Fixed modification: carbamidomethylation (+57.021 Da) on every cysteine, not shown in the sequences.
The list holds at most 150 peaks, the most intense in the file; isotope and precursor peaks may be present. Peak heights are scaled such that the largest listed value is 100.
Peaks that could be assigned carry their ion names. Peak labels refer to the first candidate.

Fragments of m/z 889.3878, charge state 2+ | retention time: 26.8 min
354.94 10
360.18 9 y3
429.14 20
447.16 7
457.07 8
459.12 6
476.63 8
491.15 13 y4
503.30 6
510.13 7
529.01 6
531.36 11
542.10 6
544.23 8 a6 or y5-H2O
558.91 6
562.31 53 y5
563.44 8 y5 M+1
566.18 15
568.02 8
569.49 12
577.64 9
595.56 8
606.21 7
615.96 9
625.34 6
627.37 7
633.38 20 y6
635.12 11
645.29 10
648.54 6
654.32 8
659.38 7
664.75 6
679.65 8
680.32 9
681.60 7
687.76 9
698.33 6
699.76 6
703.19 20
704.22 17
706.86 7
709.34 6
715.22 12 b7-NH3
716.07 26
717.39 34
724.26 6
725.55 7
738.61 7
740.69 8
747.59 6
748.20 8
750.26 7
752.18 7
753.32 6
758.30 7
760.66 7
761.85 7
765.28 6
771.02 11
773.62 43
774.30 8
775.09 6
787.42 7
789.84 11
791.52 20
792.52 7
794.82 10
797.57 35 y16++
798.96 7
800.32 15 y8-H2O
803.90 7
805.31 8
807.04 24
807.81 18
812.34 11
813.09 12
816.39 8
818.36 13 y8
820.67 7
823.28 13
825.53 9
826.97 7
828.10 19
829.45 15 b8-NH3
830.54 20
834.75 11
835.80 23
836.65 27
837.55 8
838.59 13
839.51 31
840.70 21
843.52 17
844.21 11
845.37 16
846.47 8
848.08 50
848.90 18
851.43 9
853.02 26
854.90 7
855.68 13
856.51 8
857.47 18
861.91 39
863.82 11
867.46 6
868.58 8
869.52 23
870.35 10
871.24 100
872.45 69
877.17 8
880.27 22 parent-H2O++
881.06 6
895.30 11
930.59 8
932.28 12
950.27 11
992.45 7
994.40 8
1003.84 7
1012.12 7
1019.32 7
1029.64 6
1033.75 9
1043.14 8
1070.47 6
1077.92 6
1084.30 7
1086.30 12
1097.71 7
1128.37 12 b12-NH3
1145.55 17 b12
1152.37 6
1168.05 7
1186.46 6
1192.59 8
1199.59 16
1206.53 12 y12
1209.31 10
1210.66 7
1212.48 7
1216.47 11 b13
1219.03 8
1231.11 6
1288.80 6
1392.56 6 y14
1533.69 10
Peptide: AINSGECNGGNAAAMNAR (prob. 99%)
Modifications: only the fixed ones
Calculated monoisotopic mass: 1776.7632 Da
Error: -1.2 ppm
Intensity explained: 15%
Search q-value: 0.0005

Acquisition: The digestion used trypsin. MS2 fragmentation method: CID. Fragment masses are of low resolution, good to about 0.5 m/z.